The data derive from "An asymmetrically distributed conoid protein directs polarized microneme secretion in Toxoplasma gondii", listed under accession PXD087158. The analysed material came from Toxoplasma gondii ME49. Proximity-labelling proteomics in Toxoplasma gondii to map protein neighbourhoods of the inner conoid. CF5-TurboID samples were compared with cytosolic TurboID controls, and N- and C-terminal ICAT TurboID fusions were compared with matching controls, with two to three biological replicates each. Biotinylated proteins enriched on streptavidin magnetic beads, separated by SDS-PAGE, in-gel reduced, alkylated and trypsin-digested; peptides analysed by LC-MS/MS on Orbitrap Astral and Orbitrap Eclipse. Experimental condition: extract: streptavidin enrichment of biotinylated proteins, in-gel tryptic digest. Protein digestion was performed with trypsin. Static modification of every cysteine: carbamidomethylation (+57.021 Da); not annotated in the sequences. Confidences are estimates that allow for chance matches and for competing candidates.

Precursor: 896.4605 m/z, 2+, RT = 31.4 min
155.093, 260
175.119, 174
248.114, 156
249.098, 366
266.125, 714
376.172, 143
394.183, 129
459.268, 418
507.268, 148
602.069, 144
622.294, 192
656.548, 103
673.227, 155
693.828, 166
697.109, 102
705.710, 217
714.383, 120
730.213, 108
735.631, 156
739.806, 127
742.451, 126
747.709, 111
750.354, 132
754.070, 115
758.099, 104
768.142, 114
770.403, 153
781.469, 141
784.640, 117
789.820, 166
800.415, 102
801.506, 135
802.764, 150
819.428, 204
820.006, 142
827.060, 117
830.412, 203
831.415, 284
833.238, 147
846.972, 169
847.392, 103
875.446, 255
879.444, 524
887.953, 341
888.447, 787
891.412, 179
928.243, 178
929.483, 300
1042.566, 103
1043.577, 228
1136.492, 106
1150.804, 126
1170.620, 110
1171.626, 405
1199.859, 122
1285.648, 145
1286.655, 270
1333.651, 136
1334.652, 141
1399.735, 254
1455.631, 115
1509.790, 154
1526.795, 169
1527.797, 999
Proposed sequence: HQQLDQLVQQDGVQR
Confidence: 0.99
Modifications: none
Precursor error: +2.3 ppm
From protein: non-specific serine/threonine protein kinase (TGME49_253440, S8FAN7)
Protein positions: 1703-1717
Taxon: Toxoplasma gondii
Measured neutral mass: 1790.906 Da
Order not fixed by the main ion series: H1-Q2, Q9-D11, G12-Q14
What each peak is: 175.119 = y1+; 248.114 = b2-H2O+; 249.098 = b2-NH3+; 266.125 = b2+; 376.172 = b3-H2O+; 394.183 = b3+; 459.268 = y4+; 507.268 = b4+; 622.294 = b5+; 750.354 = b6+; 830.412 = y7+; 887.953 = precursor-NH3++; 929.483 = y8+; 1042.566 = y9+; 1170.620 = y10+; 1285.648 = y11+; 1333.651 = b11+; 1334.652 = b11+ iso1; 1526.795 = y13+